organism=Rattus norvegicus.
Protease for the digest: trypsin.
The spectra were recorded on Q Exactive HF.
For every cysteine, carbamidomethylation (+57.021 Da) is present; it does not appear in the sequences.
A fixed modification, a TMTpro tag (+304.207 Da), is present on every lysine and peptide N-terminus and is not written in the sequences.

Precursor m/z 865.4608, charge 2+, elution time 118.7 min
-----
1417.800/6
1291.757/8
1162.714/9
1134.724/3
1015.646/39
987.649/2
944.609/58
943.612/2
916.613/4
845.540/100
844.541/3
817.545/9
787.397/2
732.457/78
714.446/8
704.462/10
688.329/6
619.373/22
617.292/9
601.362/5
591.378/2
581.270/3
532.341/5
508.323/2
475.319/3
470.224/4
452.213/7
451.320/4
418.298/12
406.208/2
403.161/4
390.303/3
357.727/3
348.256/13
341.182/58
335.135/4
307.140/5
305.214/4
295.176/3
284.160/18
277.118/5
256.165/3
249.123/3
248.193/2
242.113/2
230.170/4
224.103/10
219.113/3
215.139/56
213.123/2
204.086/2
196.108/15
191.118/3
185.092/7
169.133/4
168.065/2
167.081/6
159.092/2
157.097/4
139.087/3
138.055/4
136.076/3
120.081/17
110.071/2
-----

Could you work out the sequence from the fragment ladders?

The precursor has m/z 865.4608 and charge 2+, which gives a neutral mass of 1728.907 Da.

b-ion series, N-terminus onward, starting at 1.007 (a proton):
b1 418.298: +417.291 = L/I with the terminal +304.21
b2 475.319: +57.021 = G
b3 532.341: +57.022 = G
b4 619.373: +87.032 = S
b5 732.457: +113.084 = L/I
b6 845.540: +113.083 = L/I
b7 944.609: +99.069 = V
b8 1015.646: +71.037 = A
b9 1162.714: +147.068 = F
b10 1291.757: +129.043 = E
MH+ - H2O - last b ion: 420.15 = a gap that this step does not resolve

Together the steps give LGGSLLVAFE<420.15>, with each open stretch written as its mass. Leu and Ile weigh the same, so both are written L.

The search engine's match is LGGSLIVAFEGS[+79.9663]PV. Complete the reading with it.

GS[+79.9663]PV accounts for the 420.15 gap (calc. 420.141).
The whole peptide comes to 1728.902 Da, against 1728.907 measured.

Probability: 99%
Peaks accounted for:
120.081  Imm-F
191.118  internal AF-CO
215.139  y2
219.113  internal AF
249.123  internal FE-CO
277.118  internal FE
284.160  y3-H3PO4
305.214  whole tag
341.182  y4-H3PO4
390.303  a1
418.298  b1
470.224  y5-H3PO4
475.319  b2
532.341  b3
591.378  a4
601.362  b4-H2O
617.292  y6-H3PO4
619.373  b4
688.329  y7-H3PO4
704.462  a5
714.446  b5-H2O
732.457  b5
787.397  y8-H3PO4
817.545  a6
845.540  b6
916.613  a7
944.609  b7
987.649  a8
1015.646  b8
1134.724  a9
1162.714  b9
1291.757  b10
1417.800  b12-H3PO4